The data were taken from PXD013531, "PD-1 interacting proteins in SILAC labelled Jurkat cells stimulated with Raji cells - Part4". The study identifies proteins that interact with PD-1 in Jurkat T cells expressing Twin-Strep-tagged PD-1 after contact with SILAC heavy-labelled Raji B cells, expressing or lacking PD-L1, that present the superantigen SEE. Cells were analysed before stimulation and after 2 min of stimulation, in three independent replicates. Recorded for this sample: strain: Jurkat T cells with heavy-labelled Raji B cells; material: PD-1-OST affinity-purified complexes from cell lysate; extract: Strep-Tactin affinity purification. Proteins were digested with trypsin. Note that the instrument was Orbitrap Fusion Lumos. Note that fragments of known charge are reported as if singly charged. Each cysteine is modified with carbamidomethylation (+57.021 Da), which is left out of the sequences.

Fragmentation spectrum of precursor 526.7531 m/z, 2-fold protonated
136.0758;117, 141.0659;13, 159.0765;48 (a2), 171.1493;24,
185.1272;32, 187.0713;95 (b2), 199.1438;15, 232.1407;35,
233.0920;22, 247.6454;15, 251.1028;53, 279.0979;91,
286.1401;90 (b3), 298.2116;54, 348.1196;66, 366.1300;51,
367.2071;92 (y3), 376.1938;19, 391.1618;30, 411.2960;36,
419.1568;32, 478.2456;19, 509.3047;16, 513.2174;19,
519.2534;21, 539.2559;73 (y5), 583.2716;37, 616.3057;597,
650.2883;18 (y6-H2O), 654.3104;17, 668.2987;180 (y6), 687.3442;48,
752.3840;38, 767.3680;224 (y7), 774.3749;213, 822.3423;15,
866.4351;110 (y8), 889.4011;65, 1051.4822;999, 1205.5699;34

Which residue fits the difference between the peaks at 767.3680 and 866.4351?
The difference is 99.0671, which corresponds to valine (V), residue mass 99.0684.

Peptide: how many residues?
Number of residues: 10.

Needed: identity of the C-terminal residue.
Lysine (K).

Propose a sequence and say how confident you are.
GEVVEGDPDK[Label:13C(6)15N(2)] (very high)

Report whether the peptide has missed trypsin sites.
No, none.

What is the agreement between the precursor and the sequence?
Using the theoretical m/z of 526.7529, one obtains an error of +0.3 ppm.

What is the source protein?
Mitochondrial import inner membrane translocase subunit TIM44 (TIMM44, O43615), residues 406 to 415.